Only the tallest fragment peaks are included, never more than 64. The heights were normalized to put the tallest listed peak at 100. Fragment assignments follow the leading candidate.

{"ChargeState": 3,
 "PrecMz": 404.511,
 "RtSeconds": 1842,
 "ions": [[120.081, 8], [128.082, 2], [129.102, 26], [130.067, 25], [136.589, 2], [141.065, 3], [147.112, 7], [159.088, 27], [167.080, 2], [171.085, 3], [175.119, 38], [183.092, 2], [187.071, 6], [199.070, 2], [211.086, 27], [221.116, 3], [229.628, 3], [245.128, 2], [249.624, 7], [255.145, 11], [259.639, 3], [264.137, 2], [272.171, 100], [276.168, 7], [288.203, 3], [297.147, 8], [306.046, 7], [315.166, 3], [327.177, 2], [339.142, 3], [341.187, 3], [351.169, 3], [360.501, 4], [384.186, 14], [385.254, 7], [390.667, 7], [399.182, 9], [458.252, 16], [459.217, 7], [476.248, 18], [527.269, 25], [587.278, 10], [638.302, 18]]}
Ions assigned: y1 +R 175.119, y2 +P 272.171, y2^2 136.589, y3 +W 458.252, y3^2 229.628, b3 +KGE 315.166, b5 +SG 459.217, b6 +Q 587.278, y2-NH3 255.145, y3-NH3^2 221.116, y4-H3PO4 527.269, y4-H3PO4^2 264.137, b4-H2O 384.186, internal GE 187.071
Plausible peptides:
#1 KGESGQS[+79.9663]WPR (99%)
PTMs: phosphorylation on S7 | Chemical formula: C48H75N16O19P | Calculated monoisotopic mass: 1210.5132 Da | Backbone bonds with an ion: 6 of 9 | Source protein: Prostaglandin E synthase 3 (PTGES3, Q15185) | Residues: 79-88 | Neutral mass: 1210.511 Da | Order not fixed by the main ion series: K1-E3, S4-G5

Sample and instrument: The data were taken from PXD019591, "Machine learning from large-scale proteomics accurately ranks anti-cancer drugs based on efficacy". Sample species: Homo sapiens. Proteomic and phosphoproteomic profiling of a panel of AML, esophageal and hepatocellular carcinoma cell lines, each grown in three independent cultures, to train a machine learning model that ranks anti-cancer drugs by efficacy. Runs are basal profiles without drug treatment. Experimental condition: material: cancer cell line. Proteins were proteolysed with trypsin. The data come from Q Exactive Plus.